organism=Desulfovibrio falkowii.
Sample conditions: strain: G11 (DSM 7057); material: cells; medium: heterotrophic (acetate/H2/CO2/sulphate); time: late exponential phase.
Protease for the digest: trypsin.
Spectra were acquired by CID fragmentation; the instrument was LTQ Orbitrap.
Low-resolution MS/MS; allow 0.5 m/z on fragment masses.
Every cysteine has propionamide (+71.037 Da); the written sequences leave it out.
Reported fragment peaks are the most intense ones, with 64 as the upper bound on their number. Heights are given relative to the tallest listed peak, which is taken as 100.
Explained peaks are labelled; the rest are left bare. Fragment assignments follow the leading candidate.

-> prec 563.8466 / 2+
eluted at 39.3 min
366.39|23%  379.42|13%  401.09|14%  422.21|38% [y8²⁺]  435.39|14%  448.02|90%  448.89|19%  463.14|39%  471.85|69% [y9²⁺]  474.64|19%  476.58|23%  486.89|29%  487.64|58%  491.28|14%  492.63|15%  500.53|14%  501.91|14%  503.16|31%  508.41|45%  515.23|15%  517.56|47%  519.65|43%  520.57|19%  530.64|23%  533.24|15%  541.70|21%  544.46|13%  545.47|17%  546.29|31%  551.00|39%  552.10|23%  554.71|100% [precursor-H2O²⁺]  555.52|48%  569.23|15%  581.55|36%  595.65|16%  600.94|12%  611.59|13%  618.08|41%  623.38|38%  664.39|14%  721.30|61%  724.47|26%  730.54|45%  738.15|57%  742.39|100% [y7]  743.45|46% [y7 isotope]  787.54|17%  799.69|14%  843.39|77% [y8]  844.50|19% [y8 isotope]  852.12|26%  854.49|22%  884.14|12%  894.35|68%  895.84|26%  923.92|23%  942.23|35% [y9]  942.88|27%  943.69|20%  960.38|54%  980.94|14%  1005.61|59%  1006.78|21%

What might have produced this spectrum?
ALVTPKEALGK
How sure: good
Next best: none found

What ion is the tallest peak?
Assignment for m/z 742.39: y7, i.e. the last 7 residues (PKEALGK), charge 1+.